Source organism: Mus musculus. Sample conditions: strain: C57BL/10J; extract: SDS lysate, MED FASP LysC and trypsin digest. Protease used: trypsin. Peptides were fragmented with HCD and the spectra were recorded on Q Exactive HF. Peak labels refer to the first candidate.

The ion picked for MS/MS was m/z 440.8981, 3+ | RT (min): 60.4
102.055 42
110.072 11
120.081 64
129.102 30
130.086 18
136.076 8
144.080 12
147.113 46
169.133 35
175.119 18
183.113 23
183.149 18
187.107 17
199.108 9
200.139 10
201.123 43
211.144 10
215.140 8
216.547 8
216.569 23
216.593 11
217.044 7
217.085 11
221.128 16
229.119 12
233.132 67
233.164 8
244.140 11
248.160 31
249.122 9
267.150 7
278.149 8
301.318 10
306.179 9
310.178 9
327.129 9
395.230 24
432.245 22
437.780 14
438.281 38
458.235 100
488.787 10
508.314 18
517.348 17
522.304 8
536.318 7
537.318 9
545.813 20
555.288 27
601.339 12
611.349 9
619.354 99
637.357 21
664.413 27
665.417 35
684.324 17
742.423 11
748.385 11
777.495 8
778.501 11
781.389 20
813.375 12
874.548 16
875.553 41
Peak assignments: y1 +K at 147.11 | y2 +T at 248.16 | y3 +F at 395.23 | y4 +L at 508.31 | y5 +E at 637.36 | b2 +SR at 244.14 | b4 +VD at 458.24 | b5 +P at 555.29 | b5(2+) at 278.15 | b6 +E at 684.32 | b7 +E at 813.38 | y1-H2O at 129.10 | y1-NH3 at 130.09 | y5-H2O(2+) at 310.18 | y6-H2O at 748.39 | imm(E) at 102.06 | imm(F) at 120.08
Putative peptide: SRVDPEELFTK
Confidence: 99%
PTMs: none | Chemical formula: C58H93N15O20 | Mass error: +0.3 ppm | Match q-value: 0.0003 | From protein: Serine/threonine-protein kinase 25 (Stk25, Q9Z2W1) | Residues: 12-22 | Neutral mass: 1319.672 Da